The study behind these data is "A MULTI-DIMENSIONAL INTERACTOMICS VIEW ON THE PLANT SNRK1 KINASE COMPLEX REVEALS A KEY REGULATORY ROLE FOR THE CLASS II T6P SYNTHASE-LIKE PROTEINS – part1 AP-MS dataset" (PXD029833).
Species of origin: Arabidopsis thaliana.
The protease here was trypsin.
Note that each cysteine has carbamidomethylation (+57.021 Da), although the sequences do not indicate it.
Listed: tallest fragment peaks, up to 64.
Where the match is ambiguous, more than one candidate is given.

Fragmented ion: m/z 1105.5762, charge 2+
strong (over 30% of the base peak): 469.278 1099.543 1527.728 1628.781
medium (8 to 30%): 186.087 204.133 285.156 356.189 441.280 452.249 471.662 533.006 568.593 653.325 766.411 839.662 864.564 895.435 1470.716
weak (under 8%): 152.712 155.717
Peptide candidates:
#1 GQVALITGGGSGIGFEISSQFGK - high, 99%
Modified residues: none; Calculated mass: 2209.1379 Da; Explained intensity: 84%; Bonds covered: 12 of 22; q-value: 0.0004; Stretches of unproven order: G1-Q2, G9-I13, G14-F15, S18-F21, G22-K23
Annotated peaks: b2+ 186.087, y2+ 204.133, b3+ 285.156, b4+ 356.189, a5+ 441.280, b5-NH3+ 452.249, b5+ 469.278, y6+ 653.325, y7+ 766.411, y8+ 895.435, y10+ 1099.543, y15+ 1470.716, y16+ 1527.728, y17+ 1628.781